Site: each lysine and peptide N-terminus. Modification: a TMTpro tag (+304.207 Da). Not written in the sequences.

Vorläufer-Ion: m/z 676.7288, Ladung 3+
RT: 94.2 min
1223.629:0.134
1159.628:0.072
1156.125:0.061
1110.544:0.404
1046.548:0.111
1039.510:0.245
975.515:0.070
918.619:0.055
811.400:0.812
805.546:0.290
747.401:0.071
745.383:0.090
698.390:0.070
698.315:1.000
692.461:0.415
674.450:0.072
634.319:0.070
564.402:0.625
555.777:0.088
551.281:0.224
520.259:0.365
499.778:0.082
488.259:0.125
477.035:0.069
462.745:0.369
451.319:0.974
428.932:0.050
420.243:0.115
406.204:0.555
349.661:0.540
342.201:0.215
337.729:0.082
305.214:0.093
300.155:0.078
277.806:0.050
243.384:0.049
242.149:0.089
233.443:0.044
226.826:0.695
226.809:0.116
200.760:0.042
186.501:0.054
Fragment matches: y1 at 451.319, y2 at 564.402, y3 at 692.461, y4 at 805.546, b1 at 420.243, b2 at 551.281, b3 at 698.315, b4 at 811.400, b6 at 1039.510, b7 at 1110.544, b8 at 1223.629, y3-H2O at 674.450, b3-CH4SO at 634.319, b4-CH4SO at 747.401, b6-CH4SO at 975.515, b7-CH4SO at 1046.548, b8-CH4SO at 1159.628, int. IQ at 242.149, int. LDA at 300.155, int. LLD at 342.201, whole tag at 305.214
Possible sequences:
1. DMM(+15.99)LLDALIQLK (confident)
Share of listed intensity explained: 63%
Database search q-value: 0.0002
Order not shown by the fragments: L5-D6

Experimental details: The digest was prepared with trypsin. Recorded on Orbitrap Fusion Lumos.